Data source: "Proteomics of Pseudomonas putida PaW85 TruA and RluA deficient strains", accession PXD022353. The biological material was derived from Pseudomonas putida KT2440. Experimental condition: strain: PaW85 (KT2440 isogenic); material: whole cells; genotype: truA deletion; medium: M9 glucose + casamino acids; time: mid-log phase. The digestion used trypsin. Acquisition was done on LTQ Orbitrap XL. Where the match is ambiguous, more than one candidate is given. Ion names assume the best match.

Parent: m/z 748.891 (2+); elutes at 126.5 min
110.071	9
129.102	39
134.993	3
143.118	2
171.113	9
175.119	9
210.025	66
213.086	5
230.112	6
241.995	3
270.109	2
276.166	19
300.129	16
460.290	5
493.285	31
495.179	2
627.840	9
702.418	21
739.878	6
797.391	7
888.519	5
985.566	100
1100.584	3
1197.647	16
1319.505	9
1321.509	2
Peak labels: 175.119 -> y1, 276.166 -> y2, 460.290 -> y4, 702.418 -> y6, 888.519 -> y8, 985.566 -> y9, 493.285 -> y9^2+, 1100.584 -> y10, 1197.647 -> y11, 627.840 -> y12^2+, 300.129 -> b4, 495.179 -> b6-17, 739.878 -> precursor-18^2+, 213.086 -> internal PD, 270.109 -> internal GPD
Peptide call: AGNGPDPSVELAITR - 40%; AGNGPDPSVEIAITR - 40%; AGNGPDPSVELALTR - 15%
These differ only by I and L, which have the same mass.
Observed mass: 1495.767 Da